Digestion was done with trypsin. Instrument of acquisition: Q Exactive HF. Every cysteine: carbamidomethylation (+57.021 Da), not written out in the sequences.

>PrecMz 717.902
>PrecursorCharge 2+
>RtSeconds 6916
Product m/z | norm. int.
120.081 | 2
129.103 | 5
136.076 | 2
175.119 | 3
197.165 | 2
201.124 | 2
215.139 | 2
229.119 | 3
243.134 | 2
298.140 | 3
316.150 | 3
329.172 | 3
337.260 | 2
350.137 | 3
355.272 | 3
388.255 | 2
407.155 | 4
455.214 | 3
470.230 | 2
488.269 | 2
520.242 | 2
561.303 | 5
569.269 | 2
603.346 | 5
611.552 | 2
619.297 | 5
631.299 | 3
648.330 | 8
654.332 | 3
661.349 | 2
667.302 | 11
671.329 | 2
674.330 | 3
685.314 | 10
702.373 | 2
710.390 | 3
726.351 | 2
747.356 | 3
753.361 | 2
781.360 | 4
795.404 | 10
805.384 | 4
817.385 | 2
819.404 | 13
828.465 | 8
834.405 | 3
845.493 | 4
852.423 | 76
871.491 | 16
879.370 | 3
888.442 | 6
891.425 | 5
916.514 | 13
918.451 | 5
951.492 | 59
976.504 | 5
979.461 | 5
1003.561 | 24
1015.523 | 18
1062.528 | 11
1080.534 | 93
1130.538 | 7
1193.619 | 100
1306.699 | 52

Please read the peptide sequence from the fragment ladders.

From precursor m/z 717.902 and charge 2+, the neutral mass comes to 1433.789 Da.

y ions read from the C-terminal end; the starting point is water plus a proton (19.018):
y1 175.119: +156.101 = R
y ion 561.303: +386.184 = a gap that this step does not resolve
y ion 648.330: +87.027 = S
y ion 795.404: +147.074 = F
y ion 852.423: +57.019 = G
y ion 951.492: +99.069 = V
y ion 1080.534: +129.042 = E
y ion 1193.619: +113.085 = L/I
y ion 1306.699: +113.080 = L/I
The last y ion falls 128.10 short of MH+, which corresponds to K

What the steps support is KLLEVGFS[gap 386.184]R; they leave the rest open. L stands for leucine or isoleucine, which have the same mass.

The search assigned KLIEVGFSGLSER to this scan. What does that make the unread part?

386.184 Da is GLSE, whose residues add up to 386.180.
Whole peptide: calculated 1433.788 Da, measured 1433.789.

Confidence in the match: 99%
Explained peaks:
y(1): 175.119
y(5): 561.303
y(6): 648.330
y(7): 795.404
y(8): 852.423
y(9): 951.492
y(10): 1080.534
y(11): 1193.619
y(12): 1306.699
b(3): 355.272
y(8)-H2O: 834.405
y(10)-H2O: 1062.528
b(3)-H2O: 337.260
internal LS: 201.124
internal IE-CO: 215.139
internal EV: 229.119
internal IE: 243.134
immonium F: 120.081